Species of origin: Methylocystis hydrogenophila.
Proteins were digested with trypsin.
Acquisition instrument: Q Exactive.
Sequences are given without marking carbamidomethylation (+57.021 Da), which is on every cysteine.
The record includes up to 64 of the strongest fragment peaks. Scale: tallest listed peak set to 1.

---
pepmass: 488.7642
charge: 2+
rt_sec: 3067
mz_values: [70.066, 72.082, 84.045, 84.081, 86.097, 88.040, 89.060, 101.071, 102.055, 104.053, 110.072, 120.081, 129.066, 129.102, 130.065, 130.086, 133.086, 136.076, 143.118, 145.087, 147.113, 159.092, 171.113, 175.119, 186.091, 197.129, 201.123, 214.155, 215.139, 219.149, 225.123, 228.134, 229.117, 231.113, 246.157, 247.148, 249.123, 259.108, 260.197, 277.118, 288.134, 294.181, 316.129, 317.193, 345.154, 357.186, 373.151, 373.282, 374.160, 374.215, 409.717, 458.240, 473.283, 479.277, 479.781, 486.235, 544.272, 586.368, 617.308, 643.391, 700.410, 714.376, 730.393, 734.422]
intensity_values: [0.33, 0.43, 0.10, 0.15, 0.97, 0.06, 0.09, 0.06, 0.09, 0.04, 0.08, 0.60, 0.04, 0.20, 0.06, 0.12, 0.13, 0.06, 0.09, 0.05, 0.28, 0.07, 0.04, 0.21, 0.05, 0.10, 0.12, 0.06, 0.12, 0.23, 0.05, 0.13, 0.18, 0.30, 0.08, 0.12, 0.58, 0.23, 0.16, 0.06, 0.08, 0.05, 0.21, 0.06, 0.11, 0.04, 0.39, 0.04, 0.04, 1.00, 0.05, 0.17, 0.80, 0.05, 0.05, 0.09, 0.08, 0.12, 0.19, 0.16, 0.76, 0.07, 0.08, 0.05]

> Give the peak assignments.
{"y1 +R": 175.119, "y2 +A": 246.157, "y3 +A": 317.193, "y4 +G": 374.215, "y5 +V": 473.283, "y6 +L": 586.368, "y7 +G": 643.391, "y8 +G": 700.410, "b2 +EF": 277.118, "y4-NH3": 357.186, "b2-H2O": 259.108, "b3-H2O": 316.129, "b4-H2O": 373.151, "b5-H2O": 486.235, "a1": 102.055, "a2": 249.123, "internal-GA-CO": 101.071, "internal-GA": 129.066, "internal-GL-CO": 143.118, "internal-GL": 171.113, "internal-GGL": 228.134, "Imm-V": 72.082, "Imm-E-H2O": 84.045, "Imm-L/I": 86.097, "Imm-F": 120.081}

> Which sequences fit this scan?
- EFGGLVGAAR (0.99)